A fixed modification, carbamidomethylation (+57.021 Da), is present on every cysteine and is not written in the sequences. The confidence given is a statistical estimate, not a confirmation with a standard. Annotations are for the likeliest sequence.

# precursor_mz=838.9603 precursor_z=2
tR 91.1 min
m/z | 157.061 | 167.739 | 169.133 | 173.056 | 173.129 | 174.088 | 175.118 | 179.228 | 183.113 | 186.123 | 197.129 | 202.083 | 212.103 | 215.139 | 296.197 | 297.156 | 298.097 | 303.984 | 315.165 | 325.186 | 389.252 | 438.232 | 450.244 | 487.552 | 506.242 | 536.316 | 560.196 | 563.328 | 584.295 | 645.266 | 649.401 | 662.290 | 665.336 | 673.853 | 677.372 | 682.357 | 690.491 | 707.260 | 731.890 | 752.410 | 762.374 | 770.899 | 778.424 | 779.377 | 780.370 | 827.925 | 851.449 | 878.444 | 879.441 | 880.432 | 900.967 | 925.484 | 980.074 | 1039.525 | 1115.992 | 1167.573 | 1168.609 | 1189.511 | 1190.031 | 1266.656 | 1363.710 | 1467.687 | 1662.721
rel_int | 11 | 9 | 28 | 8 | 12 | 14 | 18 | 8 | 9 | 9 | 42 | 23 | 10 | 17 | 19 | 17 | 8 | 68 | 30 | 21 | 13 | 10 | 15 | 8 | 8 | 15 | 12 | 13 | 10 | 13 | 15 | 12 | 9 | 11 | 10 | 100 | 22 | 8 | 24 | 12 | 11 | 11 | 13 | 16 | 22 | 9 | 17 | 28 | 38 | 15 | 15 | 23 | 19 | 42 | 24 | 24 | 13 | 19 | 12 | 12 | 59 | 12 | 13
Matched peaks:
m/z 175.118: y(1)
m/z 197.129: b(2)-H2O
m/z 215.139: b(2)
m/z 296.197: b(3)-H2O
m/z 325.186: int(PVQ)
m/z 450.244: y(3)
m/z 563.328: y(4)
m/z 584.295: y(9)^2+
m/z 673.853: y(11)-NH3^2+
m/z 677.372: y(5)
m/z 682.357: y(11)^2+
m/z 731.890: y(12)^2+
m/z 778.424: y(6)
m/z 925.484: y(7)
m/z 1039.525: y(8)
m/z 1167.573: y(9)
m/z 1266.656: y(10)
m/z 1363.710: y(11)
Rank 1: ITVPVQNFTNLQFR (confident)
Precursor error: +0.9 ppm
Bond coverage: 11 of 13
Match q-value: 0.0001
Protein's organism: Danio rerio
Neutral mass: 1675.906 Da
Likely interfering peptide: NSLVFDCHFPEDEVGHGDGEEESDIFTIR [z=4] - b(2) 202.083, b(3) 315.165, y(3) 389.252, y(4) 536.316, y(5) 649.401

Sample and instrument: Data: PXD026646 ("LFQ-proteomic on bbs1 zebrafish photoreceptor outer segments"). Biological source: Danio rerio. Sample details: material: photoreceptor outer segments (retina); genotype: bbs1 knockout; time: adult, 5 months; extract: sucrose gradient enriched outer segments. Proteolysis: trypsin. How were the spectra acquired? On Q Exactive HF, using HCD.